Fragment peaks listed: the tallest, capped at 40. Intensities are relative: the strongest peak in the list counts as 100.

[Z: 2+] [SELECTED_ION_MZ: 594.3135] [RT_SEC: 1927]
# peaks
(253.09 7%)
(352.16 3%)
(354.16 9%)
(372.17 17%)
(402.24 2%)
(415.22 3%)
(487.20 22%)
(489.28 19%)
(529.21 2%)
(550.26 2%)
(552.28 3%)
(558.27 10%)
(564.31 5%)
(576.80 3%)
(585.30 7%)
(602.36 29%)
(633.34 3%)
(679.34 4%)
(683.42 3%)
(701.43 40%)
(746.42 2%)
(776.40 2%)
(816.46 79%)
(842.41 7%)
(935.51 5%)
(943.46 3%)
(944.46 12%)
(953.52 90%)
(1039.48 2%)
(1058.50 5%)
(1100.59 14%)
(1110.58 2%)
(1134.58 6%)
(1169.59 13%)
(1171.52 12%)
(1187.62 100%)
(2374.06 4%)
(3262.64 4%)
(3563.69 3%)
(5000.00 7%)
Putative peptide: SFHDVLSVQR (prob. 99%)
Modifications: none; Error: +2.5 ppm; Bond coverage: 7 of 9; Order not shown by the fragments: V8-R10
Peak assignments: 1187.62 -> precursor | 953.52 -> y8 | 816.46 -> y7 | 701.43 -> y6 | 602.36 -> y5 | 487.20 -> b4 | 489.28 -> y4 | 372.17 -> b3 | 1100.59 -> y9 | 354.16 -> b3-18 | 585.30 -> precursor-18(2+) | 253.09 -> int. HD | 935.51 -> y8-18 | 683.42 -> y6-18 | 352.16 -> int. HDV | 415.22 -> int. DVLS | 402.24 -> y3

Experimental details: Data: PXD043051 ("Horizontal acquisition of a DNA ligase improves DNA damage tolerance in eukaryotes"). The sample was sourced from Adineta vaga. Sample details: material: whole animal soluble protein extract. Proteolysis: trypsin. Mass spectrometer: timsTOF Pro.